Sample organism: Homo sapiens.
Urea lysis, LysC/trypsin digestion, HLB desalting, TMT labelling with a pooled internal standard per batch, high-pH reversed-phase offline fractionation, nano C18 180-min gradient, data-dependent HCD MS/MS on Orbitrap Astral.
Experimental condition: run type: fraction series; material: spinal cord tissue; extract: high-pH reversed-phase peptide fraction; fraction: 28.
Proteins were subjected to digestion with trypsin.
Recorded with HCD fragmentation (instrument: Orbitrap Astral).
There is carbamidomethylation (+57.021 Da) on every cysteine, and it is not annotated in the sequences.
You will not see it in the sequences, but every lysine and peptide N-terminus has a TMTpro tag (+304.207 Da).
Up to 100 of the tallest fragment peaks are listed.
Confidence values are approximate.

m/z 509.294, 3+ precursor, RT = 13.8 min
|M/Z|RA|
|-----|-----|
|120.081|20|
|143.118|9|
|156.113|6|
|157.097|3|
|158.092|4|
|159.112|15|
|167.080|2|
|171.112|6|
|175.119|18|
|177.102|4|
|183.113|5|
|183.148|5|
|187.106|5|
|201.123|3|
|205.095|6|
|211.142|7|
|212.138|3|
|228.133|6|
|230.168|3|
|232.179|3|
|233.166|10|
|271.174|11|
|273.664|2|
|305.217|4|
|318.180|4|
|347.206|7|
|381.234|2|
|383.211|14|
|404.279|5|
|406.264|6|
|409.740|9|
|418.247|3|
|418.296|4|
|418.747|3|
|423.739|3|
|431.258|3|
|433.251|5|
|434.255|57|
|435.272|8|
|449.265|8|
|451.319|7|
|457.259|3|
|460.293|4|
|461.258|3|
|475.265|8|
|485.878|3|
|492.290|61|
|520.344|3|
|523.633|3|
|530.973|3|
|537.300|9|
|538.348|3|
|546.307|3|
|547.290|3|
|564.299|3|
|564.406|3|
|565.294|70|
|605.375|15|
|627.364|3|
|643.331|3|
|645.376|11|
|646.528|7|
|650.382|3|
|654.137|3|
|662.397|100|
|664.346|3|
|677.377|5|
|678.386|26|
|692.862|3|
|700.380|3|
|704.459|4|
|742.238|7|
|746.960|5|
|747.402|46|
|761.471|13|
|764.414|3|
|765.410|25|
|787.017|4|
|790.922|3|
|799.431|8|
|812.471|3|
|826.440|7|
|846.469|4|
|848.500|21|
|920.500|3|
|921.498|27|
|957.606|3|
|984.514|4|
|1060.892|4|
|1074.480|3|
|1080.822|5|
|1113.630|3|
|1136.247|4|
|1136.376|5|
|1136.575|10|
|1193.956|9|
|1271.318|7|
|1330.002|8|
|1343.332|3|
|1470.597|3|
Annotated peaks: 175.119 (y1+); 435.272 (y3+); 492.290 (y4+); 605.375 (y5+); 662.397 (y6+); 761.471 (y7+); 381.234 (y7++); 848.500 (y8+); 434.255 (b1+); 565.294 (b2+); 678.386 (b3+); 765.410 (b4+); 921.498 (b6+); 158.092 (y1-NH3+); 271.174 (y2-NH3+); 418.247 (y3-NH3+); 475.265 (y4-NH3+); 645.376 (y6-NH3+); 547.290 (b2-H2O+); 747.402 (b4-H2O+); 846.469 (b5-H2O+); 406.264 (a1+); 537.300 (a2+); 650.382 (a3+); 143.118 (int GL-CO); 157.097 (int VG); 159.112 (int SV-CO); 171.112 (int GL); 177.102 (int GF-CO); 183.113 (int LS-H2O); 187.106 (int SV); 201.123 (int LS); 205.095 (int GF); 228.133 (int GLG); 318.180 (int LGF); 120.081 (immonium F)
Best candidate: EMLSVGLGFLR
Match confidence: secure
Matched intensity: 69%
Bond coverage: 9 of 10
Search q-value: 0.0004
Protein: Protein LYRIC (MTDH, Q86UE4)
Location: 23-33
Species: Homo sapiens
Observed mass: 1524.860 Da